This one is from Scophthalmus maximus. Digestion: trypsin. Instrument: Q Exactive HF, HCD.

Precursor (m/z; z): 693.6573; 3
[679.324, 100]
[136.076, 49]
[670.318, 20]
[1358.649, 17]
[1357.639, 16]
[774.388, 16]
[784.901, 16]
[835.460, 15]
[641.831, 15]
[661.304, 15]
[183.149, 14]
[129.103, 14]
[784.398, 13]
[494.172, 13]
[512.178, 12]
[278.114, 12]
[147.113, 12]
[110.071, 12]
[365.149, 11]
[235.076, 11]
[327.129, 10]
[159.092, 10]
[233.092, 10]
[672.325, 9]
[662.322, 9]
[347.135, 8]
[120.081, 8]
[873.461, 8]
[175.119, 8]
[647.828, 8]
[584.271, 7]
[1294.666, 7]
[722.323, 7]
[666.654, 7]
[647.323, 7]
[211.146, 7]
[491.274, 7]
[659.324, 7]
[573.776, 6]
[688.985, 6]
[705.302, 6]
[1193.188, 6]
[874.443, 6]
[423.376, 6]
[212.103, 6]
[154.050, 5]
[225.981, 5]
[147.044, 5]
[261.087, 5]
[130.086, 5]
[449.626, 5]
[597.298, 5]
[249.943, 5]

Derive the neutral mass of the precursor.
2077.950 Da = 3 × (m/z − 1.00728).

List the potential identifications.
YNSM(ox)PLPGGDGTVLM(ox)ETHK (99%)

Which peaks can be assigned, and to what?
[(110.071, "imm. H"), (129.103, "y1-18"), (130.086, "y1-17"), (136.076, "imm. Y"), (147.113, "y1"), (183.149, "internal PL-28"), (211.146, "internal PL"), (212.103, "internal PGG"), (235.076, "internal SM(ox)"), (261.087, "b2-17"), (278.114, "b2"), (327.129, "internal PGGD"), (347.135, "b3-18"), (365.149, "b3"), (494.172, "b4-18"), (512.178, "b4"), (573.776, "y10^2"), (597.298, "y5-64"), (661.304, "y5"), (670.318, "y13-18^2"), (672.325, "prec-64^3"), (679.324, "y13^2"), (705.302, "b6-17"), (722.323, "b6"), (774.388, "y6"), (784.398, "y15^2"), (784.901, "y15^2+i"), (873.461, "y7"), (1357.639, "y13"), (1358.649, "y13+i")]